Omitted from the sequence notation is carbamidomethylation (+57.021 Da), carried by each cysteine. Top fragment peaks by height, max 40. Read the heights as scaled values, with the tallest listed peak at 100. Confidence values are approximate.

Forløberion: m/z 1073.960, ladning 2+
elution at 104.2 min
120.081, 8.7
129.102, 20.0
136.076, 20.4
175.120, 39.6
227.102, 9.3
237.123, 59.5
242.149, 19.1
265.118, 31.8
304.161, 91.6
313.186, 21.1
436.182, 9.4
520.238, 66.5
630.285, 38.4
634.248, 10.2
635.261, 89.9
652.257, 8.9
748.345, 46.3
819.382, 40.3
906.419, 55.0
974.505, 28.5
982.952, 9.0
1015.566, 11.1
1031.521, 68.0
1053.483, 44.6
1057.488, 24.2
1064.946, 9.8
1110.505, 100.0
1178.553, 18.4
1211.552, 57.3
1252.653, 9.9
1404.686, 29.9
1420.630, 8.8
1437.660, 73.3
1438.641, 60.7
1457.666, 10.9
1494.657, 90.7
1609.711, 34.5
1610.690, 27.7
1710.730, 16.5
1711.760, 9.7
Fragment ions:
ion	m/z
y10	1110.505
y2	304.161
y14	1494.657
y5	635.261
y13	1437.660
y4	520.238
a2	237.123
y11	1211.552
y8	906.419
y6	748.345
y9	1053.483
y7	819.382
y1	175.120
y15	1609.711
b2	265.118
imm. Y	136.076
y16	1710.730
b6-H2O	634.248
prec-NH3 2+	1064.946
b4	436.182
int. PE	227.102
b6	652.257
y13-NH3	1420.630
imm. F	120.081
Interpretation: TYGNTDGPETGFSAIDTDER with an M+1 precursor
Reliability: strong
Other candidates: nothing close
Modifications: none
Chemical formula: C89H132N24O38
Matched intensity: 72%
Taxon: Homo sapiens
Residues the ladder does not order: T1-Y2, G3-N4, P8-E9, T17-D18

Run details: Derived from Homo sapiens. Conditions of this sample: run type: fraction series; strain: HEK293; material: cells; dose: 250 µg peptide; fraction: 01. Proteins were proteolysed with trypsin. Fragmentation technique: HCD.